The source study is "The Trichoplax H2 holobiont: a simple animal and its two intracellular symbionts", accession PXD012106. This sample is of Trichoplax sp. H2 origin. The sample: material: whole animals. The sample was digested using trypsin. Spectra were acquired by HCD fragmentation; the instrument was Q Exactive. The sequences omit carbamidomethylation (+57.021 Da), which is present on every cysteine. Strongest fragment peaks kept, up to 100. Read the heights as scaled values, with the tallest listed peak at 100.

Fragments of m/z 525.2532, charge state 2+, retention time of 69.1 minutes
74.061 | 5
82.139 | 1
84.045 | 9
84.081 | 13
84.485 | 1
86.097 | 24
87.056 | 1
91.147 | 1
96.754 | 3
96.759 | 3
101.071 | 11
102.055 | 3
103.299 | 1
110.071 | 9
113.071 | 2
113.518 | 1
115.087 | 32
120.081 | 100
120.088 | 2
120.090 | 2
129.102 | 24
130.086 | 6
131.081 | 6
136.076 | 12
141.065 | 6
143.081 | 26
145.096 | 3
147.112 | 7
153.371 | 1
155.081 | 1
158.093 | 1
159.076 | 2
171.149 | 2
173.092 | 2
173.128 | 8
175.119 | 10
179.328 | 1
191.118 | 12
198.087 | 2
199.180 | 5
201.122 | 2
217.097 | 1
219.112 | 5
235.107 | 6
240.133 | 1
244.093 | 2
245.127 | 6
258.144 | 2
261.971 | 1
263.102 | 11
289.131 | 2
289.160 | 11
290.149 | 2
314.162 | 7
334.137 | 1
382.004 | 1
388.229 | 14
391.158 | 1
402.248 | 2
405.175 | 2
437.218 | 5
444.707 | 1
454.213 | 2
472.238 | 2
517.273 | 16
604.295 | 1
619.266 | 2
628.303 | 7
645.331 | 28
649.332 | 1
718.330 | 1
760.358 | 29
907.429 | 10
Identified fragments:
175.119	y1 +R
289.160	y2 +N
388.229	y3 +V
517.273	y4 +E
645.331	y5 +Q
760.358	y6 +D
907.429	y7 +F
454.213	y7²⁺
143.081	b2 +AA
290.149	b3 +F
405.175	b4 +D
158.093	y1-NH3
628.303	y5-NH3
314.162	y5-H2O²⁺
115.087	a2
191.118	internal AF-CO
219.112	internal AF
235.107	internal FD-CO
244.093	internal DQ
263.102	internal FD
334.137	internal AFD
391.158	internal FDQ
84.045	E-H2O immonium
87.056	N immonium
101.071	Q immonium
102.055	E immonium
120.081	F immonium
Candidate: AAFDQEVNR
Confidence: 99%
Formula: C44H68N14O16
Calculated monoisotopic mass: 1048.4938 Da
Matched intensity: 65%
Bonds covered: 7 of 8
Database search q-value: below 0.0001
Source protein: Band 7 domain-containing protein (TRIADDRAFT_28679, B3S497)
Position in protein: 223-231
Measured neutral mass: 1048.492 Da